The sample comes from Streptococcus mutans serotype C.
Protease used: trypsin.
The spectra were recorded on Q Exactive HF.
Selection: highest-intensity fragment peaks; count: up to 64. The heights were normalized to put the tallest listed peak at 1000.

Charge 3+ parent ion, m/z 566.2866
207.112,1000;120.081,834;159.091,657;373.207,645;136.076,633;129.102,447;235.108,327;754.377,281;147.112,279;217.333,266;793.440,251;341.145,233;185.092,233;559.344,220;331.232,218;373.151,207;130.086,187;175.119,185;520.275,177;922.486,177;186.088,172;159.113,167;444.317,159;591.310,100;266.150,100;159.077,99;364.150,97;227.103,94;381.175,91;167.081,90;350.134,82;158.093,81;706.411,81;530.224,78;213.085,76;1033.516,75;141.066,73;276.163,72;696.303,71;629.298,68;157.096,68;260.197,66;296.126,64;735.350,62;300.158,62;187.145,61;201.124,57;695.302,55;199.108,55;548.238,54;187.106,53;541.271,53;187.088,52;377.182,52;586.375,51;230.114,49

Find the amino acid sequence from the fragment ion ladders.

For precursor m/z 566.2866 and charge 3+: neutral mass 1695.838 Da.

From a start of water plus a proton (19.018), the y ions read from the C-terminal end:
y1 147.112: +128.094 = K
y2 260.197: +113.085 = L/I
y3 331.232: +71.035 = A
y4 444.317: +113.085 = L/I
y5 559.344: +115.027 = D
y6 706.411: +147.067 = F
y7 793.440: +87.029 = S
y8 922.486: +129.046 = E
Gap between the last y ion and the whole peptide (MH+): 774.36 = an unassigned stretch

The b ladder begins at 1.007 (a proton) and is read from the N-terminus:
b2 235.108: +234.101 = a mass that would fit A + Y, or F + S, or H + P
b3 364.150: +129.042 = E
b5 548.238: +184.088 = a mass that would fit P + S

Joining the ladders at b 548.238 and y 922.486: 227.13 = a mass that would fit A + R, or L/I + N, or Q + V

Partial sequence: <234.101>E<184.088><227.13>ESFDLALK. I and L are not distinguished.

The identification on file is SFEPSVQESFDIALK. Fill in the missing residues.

234.101 = SF (calculated 234.100)
184.088 = PS (calculated 184.085)
227.13 = VQ (calculated 227.127)
Total: 1695.836 Da calculated, 1695.838 Da from the precursor.

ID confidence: very strong
What each peak is:
imm. F 120.081
y1-H2O 129.102
y1-NH3 130.086
y1 147.112
PS-CO internal 157.096
SV-CO internal 159.113
PS-H2O internal 167.081
PS internal 185.092
SV internal 187.106
EP-CO internal 199.108
a2 207.112
EP internal 227.103
b2 235.108
y2 260.197
y3 331.232
SFD internal 350.134
b3 364.150
y4 444.317
b5-H2O 530.224
b5 548.238
y5 559.344
b6-H2O 629.298
y6 706.411
y7 793.440
y8 922.486
y9-NH3 1033.516